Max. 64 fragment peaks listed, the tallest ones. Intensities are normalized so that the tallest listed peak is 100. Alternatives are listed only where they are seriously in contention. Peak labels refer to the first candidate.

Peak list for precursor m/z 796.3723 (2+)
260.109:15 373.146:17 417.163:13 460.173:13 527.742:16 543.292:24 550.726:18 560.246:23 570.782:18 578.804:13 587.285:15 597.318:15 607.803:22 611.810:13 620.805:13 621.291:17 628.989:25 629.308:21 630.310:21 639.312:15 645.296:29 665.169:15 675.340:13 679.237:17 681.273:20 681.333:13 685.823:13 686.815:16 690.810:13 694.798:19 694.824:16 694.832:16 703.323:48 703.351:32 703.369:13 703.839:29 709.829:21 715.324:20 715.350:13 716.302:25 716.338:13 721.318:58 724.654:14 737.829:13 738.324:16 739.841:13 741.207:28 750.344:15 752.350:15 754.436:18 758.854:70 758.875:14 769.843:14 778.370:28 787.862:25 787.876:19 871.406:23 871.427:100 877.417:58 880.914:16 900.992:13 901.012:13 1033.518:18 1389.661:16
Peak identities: y7 at 721.318, y8 at 877.417, y10 at 1033.518, y13^2 at 703.323, b7 at 715.324, b8 at 871.427, b12^2 at 629.308, b13^2 at 694.824, b14^2 at 758.854, y14-H2O^2 at 737.829, y14-NH3^2 at 738.324, b13-H2O^2 at 685.823, b14-NH3^2 at 750.344, precursor-NH3^2 at 787.862
Potential peptides:
1. VSQDEGVRPSTTMQG: secure
Modified residues: none; Share of listed intensity explained: 36%; Precursor neutral mass: 1590.730 Da; Residues whose order the peaks leave open: V1-S2, Q3-E5, G6-V7, P9-T12

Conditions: Species sampled: Mus musculus. Sample conditions: material: liver; extract: endogenous peptide extract. The samples were not digested with a protease. These spectra were measured on timsTOF HT.